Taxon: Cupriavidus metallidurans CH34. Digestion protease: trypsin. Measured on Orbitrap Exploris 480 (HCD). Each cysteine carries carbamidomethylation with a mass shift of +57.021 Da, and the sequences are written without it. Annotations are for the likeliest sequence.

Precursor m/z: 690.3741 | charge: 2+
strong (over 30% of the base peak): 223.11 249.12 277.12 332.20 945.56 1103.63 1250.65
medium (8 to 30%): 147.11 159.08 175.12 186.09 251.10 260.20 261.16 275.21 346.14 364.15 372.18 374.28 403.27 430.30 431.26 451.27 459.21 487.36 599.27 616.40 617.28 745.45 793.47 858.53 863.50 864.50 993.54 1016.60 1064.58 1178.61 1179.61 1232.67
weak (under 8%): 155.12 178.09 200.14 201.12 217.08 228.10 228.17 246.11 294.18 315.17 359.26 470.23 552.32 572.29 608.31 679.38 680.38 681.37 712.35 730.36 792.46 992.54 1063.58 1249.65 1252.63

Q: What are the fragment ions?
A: 249.12 is a(2), 1103.63 is y(10), 277.12 is b(2), 945.56 is y(8), 147.11 is y(1), 275.21 is y(2), 745.45 is y(6), 346.14 is b(3)-H2O, 1016.60 is y(9), 364.15 is b(3), 374.28 is y(3), 858.53 is y(7), 159.08 is int SA, 372.18 is int LEE, 616.40 is y(5), 1232.67 is y(11), 487.36 is y(4), 459.21 is int SLEE, 228.17 is int VK, 552.32 is y(10)++, 681.37 is precursor-H2O++, 217.08 is int ES, 228.10 is int SAS-H2O, 201.12 is int SL, 246.11 is int SAS, 608.31 is b(11)-H2O++

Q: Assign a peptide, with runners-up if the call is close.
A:
#1 FESASLEEIVKK 99%